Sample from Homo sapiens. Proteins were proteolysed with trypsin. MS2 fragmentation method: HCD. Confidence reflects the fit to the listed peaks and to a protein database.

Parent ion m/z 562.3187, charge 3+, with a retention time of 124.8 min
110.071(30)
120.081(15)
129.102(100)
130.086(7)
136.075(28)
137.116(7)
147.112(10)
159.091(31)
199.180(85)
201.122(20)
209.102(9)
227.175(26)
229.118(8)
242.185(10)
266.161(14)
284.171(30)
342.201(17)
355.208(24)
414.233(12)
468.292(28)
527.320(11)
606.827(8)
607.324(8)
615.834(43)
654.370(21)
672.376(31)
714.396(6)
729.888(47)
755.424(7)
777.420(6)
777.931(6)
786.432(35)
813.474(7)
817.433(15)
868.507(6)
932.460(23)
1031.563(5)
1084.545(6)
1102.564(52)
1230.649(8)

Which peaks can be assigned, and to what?
mz,ion
147.112,y1 +K
284.171,y2 +H
355.208,y3 +A
468.292,y4 +L
654.370,y5 +W
817.433,y6 +Y
932.460,y7 +D
1102.564,y9 +GI
1230.649,y10 +K
615.834,y10^2
672.376,y11^2 +I
729.888,y12^2 +D
786.432,y13^2 +L
227.175,b2 +IL
342.201,b3 +D
868.507,b8
129.102,y1-H2O
130.086,y1-NH3
266.161,y2-H2O
1084.545,y9-H2O
606.827,y10-H2O^2
607.324,y10-NH3^2
777.420,y13-H2O^2
199.180,a2
201.122,internal LD-CO
209.102,internal AH
229.118,internal LD
242.185,internal IK
414.233,internal DIKG
110.071,immonium H
136.075,immonium Y
159.091,immonium W

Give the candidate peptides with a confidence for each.
ILDIKGIDYWLAHK
Probability correct: 0.99

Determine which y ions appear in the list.
y1, y2, y3, y4, y5, y6, y7, y9, y10, y11, y12 and y13.